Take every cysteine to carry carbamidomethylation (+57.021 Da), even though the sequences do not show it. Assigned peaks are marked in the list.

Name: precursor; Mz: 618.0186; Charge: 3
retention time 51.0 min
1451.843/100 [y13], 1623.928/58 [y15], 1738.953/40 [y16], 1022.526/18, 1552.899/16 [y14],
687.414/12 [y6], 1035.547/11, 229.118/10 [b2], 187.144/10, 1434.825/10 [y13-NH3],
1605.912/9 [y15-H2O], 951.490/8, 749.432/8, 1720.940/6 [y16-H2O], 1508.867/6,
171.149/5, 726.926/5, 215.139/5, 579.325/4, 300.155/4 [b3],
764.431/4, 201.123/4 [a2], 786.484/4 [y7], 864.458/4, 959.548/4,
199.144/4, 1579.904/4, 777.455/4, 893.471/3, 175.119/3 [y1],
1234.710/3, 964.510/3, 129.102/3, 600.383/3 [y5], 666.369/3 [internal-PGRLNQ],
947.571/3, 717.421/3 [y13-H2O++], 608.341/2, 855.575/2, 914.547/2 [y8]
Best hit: IDATPGRLNQVSALIQR
Conf.: 99%
Formula: C79H138N26O25
Monoisotopic mass: 1851.0326 Da
Precursor error: +0.7 ppm
Intensity explained: 70%
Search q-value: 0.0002
Source protein: Cytochrome c oxidase subunit 2 (COX2, Q9B8D8)
Position in protein: 186-202
Organism: Candida albicans
Precursor neutral mass: 1851.034 Da
Probably mixed in: TLASDGIAGLYR, charge 2, m/z 618.83; its peaks: b2 215.139, y5 579.325, y7 749.432, y8 864.458, y9 951.490, y10 1022.526

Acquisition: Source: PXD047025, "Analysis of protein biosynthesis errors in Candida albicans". The sample was obtained from Candida albicans. Recorded for this sample: strain: T0; genotype: wild type; material: cells; medium: YPD; time: exponential phase (OD 1.0-1.5). Protease used: trypsin. Instrument | Q Exactive.